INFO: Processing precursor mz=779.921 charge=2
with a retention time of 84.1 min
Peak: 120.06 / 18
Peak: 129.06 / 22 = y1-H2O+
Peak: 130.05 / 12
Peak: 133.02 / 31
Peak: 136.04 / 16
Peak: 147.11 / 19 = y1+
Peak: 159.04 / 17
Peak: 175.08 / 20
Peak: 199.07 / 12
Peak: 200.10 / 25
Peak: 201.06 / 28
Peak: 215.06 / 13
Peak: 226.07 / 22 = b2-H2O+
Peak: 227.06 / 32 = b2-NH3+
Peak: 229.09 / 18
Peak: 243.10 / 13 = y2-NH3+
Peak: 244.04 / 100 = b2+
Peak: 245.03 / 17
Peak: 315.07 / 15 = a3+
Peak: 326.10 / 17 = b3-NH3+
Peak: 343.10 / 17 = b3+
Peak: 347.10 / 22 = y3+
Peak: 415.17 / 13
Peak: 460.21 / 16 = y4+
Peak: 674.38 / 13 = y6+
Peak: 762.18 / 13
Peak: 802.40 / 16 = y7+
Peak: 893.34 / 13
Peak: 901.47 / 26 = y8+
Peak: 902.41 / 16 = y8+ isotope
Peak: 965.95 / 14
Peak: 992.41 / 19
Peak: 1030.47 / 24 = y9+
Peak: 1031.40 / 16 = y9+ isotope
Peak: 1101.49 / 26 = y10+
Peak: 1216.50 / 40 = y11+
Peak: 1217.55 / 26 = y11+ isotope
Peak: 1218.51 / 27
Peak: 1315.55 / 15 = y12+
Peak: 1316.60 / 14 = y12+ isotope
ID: DQVDAEVQTLLSLK (very strong, 99%)
Chemical formula: C67H115N17O25; Matched intensity: 62%; Bond coverage: 10 of 13; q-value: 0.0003; Organism: Exaiptasia diaphana; Residues the ladder does not order: D1-Q2, T9-L10, S12-L13

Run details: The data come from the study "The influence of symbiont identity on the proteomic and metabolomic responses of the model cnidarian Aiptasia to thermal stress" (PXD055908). Derived from Exaiptasia diaphana. Cleaved with trypsin. MS instrument: Orbitrap Fusion Lumos | fragmentation: HCD. Expect fragment mass errors of up to 0.5 m/z.